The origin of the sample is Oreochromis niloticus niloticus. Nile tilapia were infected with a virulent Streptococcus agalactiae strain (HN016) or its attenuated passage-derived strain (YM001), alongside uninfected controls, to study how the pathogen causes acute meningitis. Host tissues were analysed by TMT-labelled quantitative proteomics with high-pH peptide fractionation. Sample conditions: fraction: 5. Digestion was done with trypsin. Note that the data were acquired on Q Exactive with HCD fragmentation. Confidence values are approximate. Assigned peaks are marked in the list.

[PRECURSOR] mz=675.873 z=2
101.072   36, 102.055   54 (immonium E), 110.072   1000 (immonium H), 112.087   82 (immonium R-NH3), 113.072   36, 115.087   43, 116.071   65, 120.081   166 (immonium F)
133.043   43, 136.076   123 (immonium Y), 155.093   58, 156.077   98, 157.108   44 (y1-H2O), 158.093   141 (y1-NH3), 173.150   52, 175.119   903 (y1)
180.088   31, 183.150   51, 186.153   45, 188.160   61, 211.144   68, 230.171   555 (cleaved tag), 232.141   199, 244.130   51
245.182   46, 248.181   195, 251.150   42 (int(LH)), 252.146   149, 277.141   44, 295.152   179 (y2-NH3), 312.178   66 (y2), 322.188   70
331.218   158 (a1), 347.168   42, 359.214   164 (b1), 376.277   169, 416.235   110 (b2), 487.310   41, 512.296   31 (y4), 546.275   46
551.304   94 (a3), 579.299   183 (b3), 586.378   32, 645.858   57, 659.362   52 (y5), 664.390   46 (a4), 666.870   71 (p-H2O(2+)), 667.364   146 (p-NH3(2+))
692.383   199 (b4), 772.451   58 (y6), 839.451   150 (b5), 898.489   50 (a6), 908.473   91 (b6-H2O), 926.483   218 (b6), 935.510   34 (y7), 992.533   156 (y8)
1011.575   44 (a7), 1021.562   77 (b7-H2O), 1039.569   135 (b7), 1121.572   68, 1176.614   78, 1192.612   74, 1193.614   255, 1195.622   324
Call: [TMT6plex]-EGYIFSLHR [very strong, 99%]
Elemental formula: C60[13C]4H96N15[15N]O16
Calculated monoisotopic mass: 1349.7295 Da
Explained intensity: 68%
Cleavages seen: 8 of 8
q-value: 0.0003
Organism: Oreochromis niloticus
Observed mass: 1349.731 Da